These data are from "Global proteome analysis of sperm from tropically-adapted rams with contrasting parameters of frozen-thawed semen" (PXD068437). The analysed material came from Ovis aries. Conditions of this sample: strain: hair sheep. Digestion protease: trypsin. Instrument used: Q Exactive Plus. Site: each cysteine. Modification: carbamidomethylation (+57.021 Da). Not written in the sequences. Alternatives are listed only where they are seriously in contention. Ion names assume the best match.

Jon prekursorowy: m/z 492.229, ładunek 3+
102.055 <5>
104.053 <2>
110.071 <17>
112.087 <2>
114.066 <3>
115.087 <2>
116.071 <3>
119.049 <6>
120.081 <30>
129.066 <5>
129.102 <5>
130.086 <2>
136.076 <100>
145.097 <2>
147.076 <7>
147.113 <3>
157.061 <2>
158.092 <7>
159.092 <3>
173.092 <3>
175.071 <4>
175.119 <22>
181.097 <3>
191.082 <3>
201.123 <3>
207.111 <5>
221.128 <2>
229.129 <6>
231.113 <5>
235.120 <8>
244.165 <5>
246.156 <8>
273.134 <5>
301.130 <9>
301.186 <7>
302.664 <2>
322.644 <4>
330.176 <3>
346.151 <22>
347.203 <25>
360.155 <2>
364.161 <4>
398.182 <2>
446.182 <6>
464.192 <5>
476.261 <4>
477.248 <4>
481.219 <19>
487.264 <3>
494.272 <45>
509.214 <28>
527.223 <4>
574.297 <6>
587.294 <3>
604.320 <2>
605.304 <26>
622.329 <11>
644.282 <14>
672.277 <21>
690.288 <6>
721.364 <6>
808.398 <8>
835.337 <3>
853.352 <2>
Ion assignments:
| m/z | ion |
|---|---|
| 175.119 | y1 +R |
| 246.156 | y2 +A |
| 347.203 | y3 +T |
| 494.272 | y4 +F |
| 622.329 | y5 +Q |
| 364.161 | b3 +EPH |
| 527.223 | b4 +Y |
| 690.288 | b5 +Y |
| 853.352 | b6 +Y |
| 158.092 | y1-NH3 |
| 229.129 | y2-NH3 |
| 330.176 | y3-NH3 |
| 476.261 | y4-H2O |
| 477.248 | y4-NH3 |
| 604.320 | y5-H2O |
| 605.304 | y5-NH3 |
| 302.664 | y5-H2O++ |
| 346.151 | b3-H2O |
| 509.214 | b4-H2O |
| 672.277 | b5-H2O |
| 835.337 | b6-H2O |
| 102.055 | a1 |
| 145.097 | int(TA-CO) |
| 173.092 | int(TA) |
| 235.120 | int(PH) |
| 273.134 | int(HY-CO) |
| 301.130 | int(HY) |
| 398.182 | int(PHY) |
| 464.192 | int(HYY) |
| 110.071 | imm(H) |
| 112.087 | imm(R-NH3) |
| 120.081 | imm(F) |
| 136.076 | imm(Y) |
Hits:
#1 EPHYYYQFTAR - confident, 99%
Mods: none
Formula: C70H91N17O19
Intensity explained: 75%
Bond coverage: 8 of 10
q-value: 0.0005
Residues whose order the peaks leave open: E1-H3